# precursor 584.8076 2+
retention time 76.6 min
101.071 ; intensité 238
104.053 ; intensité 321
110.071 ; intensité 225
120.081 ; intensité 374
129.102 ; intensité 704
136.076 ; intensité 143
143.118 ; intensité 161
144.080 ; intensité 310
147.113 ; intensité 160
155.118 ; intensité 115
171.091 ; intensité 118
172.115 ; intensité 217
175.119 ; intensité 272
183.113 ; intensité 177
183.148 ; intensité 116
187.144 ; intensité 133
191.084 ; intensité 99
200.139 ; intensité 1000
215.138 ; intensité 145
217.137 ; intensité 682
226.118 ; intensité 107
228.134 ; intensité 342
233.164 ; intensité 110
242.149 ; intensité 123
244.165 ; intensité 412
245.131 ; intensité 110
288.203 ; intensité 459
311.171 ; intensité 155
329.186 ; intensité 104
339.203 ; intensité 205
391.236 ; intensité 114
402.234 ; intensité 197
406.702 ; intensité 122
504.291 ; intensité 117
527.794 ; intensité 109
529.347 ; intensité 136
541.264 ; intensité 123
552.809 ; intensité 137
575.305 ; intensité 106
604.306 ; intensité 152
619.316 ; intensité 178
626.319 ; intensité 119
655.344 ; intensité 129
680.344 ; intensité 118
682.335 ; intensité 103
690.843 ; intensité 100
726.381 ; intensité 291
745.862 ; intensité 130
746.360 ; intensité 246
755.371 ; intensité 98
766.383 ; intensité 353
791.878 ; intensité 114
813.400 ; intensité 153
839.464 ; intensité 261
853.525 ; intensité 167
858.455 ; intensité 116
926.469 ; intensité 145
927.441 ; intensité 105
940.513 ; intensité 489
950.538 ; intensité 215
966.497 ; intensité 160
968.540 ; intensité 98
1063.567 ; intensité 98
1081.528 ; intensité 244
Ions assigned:
175.119	y1
529.347	y5
853.525	y9
950.538	y10
191.084	a2
552.809	precursor-CH4SO^2
104.053	Imm-M
Proposed sequence: M[Oxidation]AD[Dehydrated]GPLGGLLAR 40%; or something else 60%
Observed mass: 1167.601 Da

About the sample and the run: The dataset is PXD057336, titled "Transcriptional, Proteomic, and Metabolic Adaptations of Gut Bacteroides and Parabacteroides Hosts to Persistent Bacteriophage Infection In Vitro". Proteolytic enzyme: trypsin. These are HCD spectra acquired on Orbitrap Exploris 480.